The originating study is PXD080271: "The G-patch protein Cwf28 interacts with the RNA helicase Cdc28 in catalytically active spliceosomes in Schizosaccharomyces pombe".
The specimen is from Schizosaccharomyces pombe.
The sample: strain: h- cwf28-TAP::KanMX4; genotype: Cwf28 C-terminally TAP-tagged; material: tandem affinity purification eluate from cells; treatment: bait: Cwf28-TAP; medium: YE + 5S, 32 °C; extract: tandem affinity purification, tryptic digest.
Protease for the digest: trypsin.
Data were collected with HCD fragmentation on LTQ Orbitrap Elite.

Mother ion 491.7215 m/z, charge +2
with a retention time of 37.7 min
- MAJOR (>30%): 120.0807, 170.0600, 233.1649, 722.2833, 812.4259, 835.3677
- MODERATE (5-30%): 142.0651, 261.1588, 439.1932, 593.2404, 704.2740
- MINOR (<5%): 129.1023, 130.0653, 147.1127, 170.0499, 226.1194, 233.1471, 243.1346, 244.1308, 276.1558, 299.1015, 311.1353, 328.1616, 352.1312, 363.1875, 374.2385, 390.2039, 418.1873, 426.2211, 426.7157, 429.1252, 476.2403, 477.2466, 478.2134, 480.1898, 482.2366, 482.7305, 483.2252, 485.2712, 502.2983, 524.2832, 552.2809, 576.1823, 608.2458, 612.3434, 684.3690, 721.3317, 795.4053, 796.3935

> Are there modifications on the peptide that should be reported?
Modifications to report: none.

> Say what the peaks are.
- 147.11: y1
- 276.16: y2
- 363.19: y3
- 478.21: y4
- 593.24: y5
- 722.28: y6
- 835.37: y7
- 418.19: y7(2+)
- 261.16: b2
- 390.20: b3
- 129.10: y1-18
- 704.27: y6-18
- 233.16: a2
- 243.13: int LE
- 120.08: immonium F

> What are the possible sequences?
FLEDDSEK
Assignment confidence: 99%